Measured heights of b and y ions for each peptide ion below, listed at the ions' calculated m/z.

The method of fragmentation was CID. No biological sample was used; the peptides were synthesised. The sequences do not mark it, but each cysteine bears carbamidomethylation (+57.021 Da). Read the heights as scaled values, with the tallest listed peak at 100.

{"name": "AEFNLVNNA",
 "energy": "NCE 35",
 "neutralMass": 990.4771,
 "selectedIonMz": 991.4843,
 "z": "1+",
 "masses": [318.141,348.155,417.209,462.198,530.293,575.282,644.336,674.351,788.394,791.405,902.437,920.447],
 "heights": [2.3,4.1,7.6,5.9,19.9,47.9,12.4,100.0,32.7,23.1,61.9,2.7],
 "ann": ["y(3)","b(3)","y(4)","b(4)","y(5)","b(5)","y(6)","b(6)","b(7)","y(7)","b(8)","y(8)"]}

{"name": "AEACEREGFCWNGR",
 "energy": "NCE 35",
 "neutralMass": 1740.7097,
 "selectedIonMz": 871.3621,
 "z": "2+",
 "masses": [272.124,346.183,423.674,432.155,452.185,513.217,532.263,561.197,591.267,605.734,655.788,692.293,717.298,735.804,755.796,771.322,784.306,835.844,839.362,846.341,896.383,903.362,1025.426,1050.431,1181.527,1210.462,1310.569,1396.541,1470.600,1510.584,1541.637,1567.605],
 "heights": [0.4,2.1,0.1,0.5,0.3,0.2,4.9,0.8,19.6,0.1,3.1,6.5,6.0,2.2,0.1,100.0,0.7,1.3,5.4,9.0,21.0,2.2,12.0,5.3,0.3,4.1,0.9,2.7,0.1,1.9,0.1,2.9],
 "ann": ["b(3)","y(3)","b(7)++","b(4)","b(8)++","y(8)++","y(4)","b(5)","y(9)++","b(10)++","y(10)++","y(5)","b(6)","y(11)++","b(12)++","y(12)++","b(13)++","y(13)++","y(6)","b(7)","y(7)","b(8)","y(8)","b(9)","y(9)","b(10)","y(10)","b(11)","y(11)","b(12)","y(12)","b(13)"]}

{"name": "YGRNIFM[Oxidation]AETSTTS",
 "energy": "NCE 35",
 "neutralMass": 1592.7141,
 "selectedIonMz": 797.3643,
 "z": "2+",
 "masses": [308.145,377.193,395.177,485.234,491.236,496.225,549.755,600.279,604.320,625.268,643.795,687.322,694.319,696.305,715.833,744.843,751.389,843.340,898.424,969.461,990.408,1098.504,1103.493,1199.551,1217.535,1286.583,1373.637,1387.631,1430.658],
 "heights": [6.1,9.8,6.8,2.7,7.5,20.7,7.2,38.1,47.2,24.9,18.8,3.1,38.8,26.6,4.4,72.6,46.3,17.2,63.9,47.4,23.4,100.0,2.3,69.7,2.7,37.0,0.6,18.4,0.1],
 "ann": ["y(3)","b(3)","y(4)","b(8)++","b(4)","y(5)","b(9)++","b(10)++","b(5)","y(6)","b(11)++","y(12)++","b(12)++","y(7)","y(13)++","b(13)++","b(6)","y(8)","b(7)","b(8)","y(9)","b(9)","y(10)","b(10)","y(11)","b(11)","y(12)","b(12)","y(13)"]}

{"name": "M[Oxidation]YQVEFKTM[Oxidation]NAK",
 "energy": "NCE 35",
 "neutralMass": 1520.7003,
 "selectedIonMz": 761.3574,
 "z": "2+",
 "masses": [218.150,311.106,332.193,428.223,439.165,471.723,479.228,522.247,538.233,542.279,580.276,595.765,606.308,652.786,667.276,687.840,688.305,708.371,814.344,855.439,942.439,984.482,1043.487,1083.550,1190.522,1211.609,1304.565,1374.672,1375.602],
 "heights": [0.6,16.9,6.0,1.8,69.8,0.4,11.3,2.2,29.3,6.2,49.2,1.5,23.2,6.4,29.7,27.3,27.3,51.7,21.5,74.9,6.0,100.0,7.3,66.3,6.2,17.8,5.3,1.9,10.5],
 "ann": ["y(2)","b(2)","y(3)","y(7)++","b(3)","b(7)++","y(4)","b(8)++","b(4)","y(9)++","y(5)","b(9)++","y(10)++","b(10)++","b(5)","y(11)++","b(11)++","y(6)","b(6)","y(7)","b(7)","y(8)","b(8)","y(9)","b(9)","y(10)","b(10)","y(11)","b(11)"]}

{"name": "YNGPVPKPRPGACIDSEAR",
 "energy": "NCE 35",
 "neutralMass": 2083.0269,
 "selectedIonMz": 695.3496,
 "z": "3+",
 "masses": [246.156,278.114,289.132,335.135,375.199,427.232,432.188,462.231,505.283,531.256,538.245,577.258,582.320,616.296,628.309,664.822,728.870,754.396,756.404,777.396,811.909,826.930,850.372,853.457,855.425,875.457,903.968,919.946,921.409,955.465,960.989,978.431,1009.558,1075.484,1106.611,1163.632,1234.669,1328.638],
 "heights": [12.0,1.8,0.1,1.2,0.3,0.6,0.5,13.2,1.1,1.9,1.9,2.8,0.7,1.2,1.6,27.6,2.4,1.0,0.9,100.0,19.8,4.3,1.3,1.2,1.3,17.7,28.5,39.5,2.4,4.1,3.7,1.0,0.8,2.7,0.1,0.2,0.3,0.2],
 "ann": ["y(2)","b(2)","y(5)++","b(3)","y(3)","b(8)++","b(4)","y(4)","b(9)++","b(5)","y(10)++","y(5)","b(11)++","y(11)++","b(6)","y(12)++","y(13)++","b(14)++","b(7)","y(14)++","b(15)++","y(15)++","y(7)","b(8)","b(16)++","y(16)++","y(17)++","b(17)++","y(8)","b(18)++","y(18)++","y(9)","b(9)","y(10)","b(10)","b(11)","b(12)","y(12)"]}

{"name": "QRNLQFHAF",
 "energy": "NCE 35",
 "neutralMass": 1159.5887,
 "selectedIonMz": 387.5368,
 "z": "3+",
 "masses": [143.087,166.086,200.109,237.123,256.651,261.129,285.167,320.680,325.158,374.182,381.700,394.214,399.210,438.722,462.744,498.262,512.294,516.772,521.251,640.353,649.309,762.393,787.421,876.436],
 "heights": [0.2,15.9,0.5,3.3,5.1,3.1,2.2,9.7,3.3,1.7,100.0,0.3,3.2,0.7,3.9,16.2,7.3,2.3,27.0,0.4,4.2,0.1,0.2,0.1],
 "ann": ["b(2)++","y(1)","b(3)++","y(2)","b(4)++","y(4)++","b(2)","b(5)++","y(5)++","y(3)","y(6)++","b(6)++","b(3)","y(7)++","b(7)++","b(8)++","b(4)","y(8)++","y(4)","b(5)","y(5)","y(6)","b(6)","y(7)"]}

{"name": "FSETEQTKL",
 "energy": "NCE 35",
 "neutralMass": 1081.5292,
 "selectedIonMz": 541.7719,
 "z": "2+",
 "masses": [235.108,260.197,360.200,361.245,364.150,424.722,465.198,468.238,476.225,489.303,594.241,618.346,719.393,722.299,823.347,848.436,935.468,951.442],
 "heights": [36.8,25.4,0.8,22.8,11.8,3.7,14.9,22.4,36.4,23.4,23.5,27.4,71.1,23.6,47.2,100.0,29.4,34.9],
 "ann": ["b(2)","y(2)","y(6)++","y(3)","b(3)","y(7)++","b(4)","y(8)++","b(8)++","y(4)","b(5)","y(5)","y(6)","b(6)","b(7)","y(7)","y(8)","b(8)"]}

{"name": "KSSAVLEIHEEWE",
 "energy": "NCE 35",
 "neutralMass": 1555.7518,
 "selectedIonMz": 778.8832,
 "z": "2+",
 "masses": [303.166,334.140,358.203,374.203,421.688,463.182,473.272,483.274,486.209,547.796,586.356,592.225,592.285,612.317,627.804,671.320,705.357,714.836,715.398,729.284,828.483,842.368,965.541,971.411,1084.495,1094.584,1183.563,1223.627,1254.600,1341.632,1409.706,1428.664],
 "heights": [0.9,12.3,1.0,1.8,0.9,2.6,8.8,4.9,3.1,9.1,14.6,5.5,5.5,53.4,3.5,6.2,100.0,3.4,22.7,39.1,30.9,21.1,22.2,13.5,19.5,17.2,6.7,27.3,2.1,3.7,1.6,8.3],
 "ann": ["b(3)","y(2)","b(7)++","b(4)","y(6)++","y(3)","b(5)","b(9)++","y(7)++","b(10)++","b(6)","y(4)","y(9)++","b(11)++","y(10)++","y(11)++","b(12)++","y(12)++","b(7)","y(5)","b(8)","y(6)","b(9)","y(7)","y(8)","b(10)","y(9)","b(11)","y(10)","y(11)","b(12)","y(12)"]}

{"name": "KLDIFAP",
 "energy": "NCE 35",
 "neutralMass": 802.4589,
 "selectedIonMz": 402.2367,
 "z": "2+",
 "masses": [116.071,187.108,242.186,309.186,334.176,344.705,357.213,447.260,470.297,562.287,617.366,675.371,688.403],
 "heights": [10.4,8.9,0.8,0.5,2.5,6.6,2.4,1.2,3.3,1.1,17.1,0.5,100.0],
 "ann": ["y(1)","y(2)","b(2)","b(5)++","y(3)","b(6)++","b(3)","y(4)","b(4)","y(5)","b(5)","y(6)","b(6)"]}

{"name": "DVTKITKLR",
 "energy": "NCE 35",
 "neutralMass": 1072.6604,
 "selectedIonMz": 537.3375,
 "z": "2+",
 "masses": [175.119,215.103,259.176,279.168,288.203,316.150,379.766,393.740,416.298,430.290,444.245,450.282,479.824,517.346,557.329,630.430,658.377,758.525,786.472,859.572,899.556],
 "heights": [14.3,7.4,0.4,0.5,9.0,6.3,21.9,1.3,12.6,91.1,9.2,1.5,46.5,70.6,20.0,100.0,8.3,22.9,3.1,21.8,9.1],
 "ann": ["y(1)","b(2)","y(4)++","b(5)++","y(2)","b(3)","y(6)++","b(7)++","y(3)","y(7)++","b(4)","b(8)++","y(8)++","y(4)","b(5)","y(5)","b(6)","y(6)","b(7)","y(7)","b(8)"]}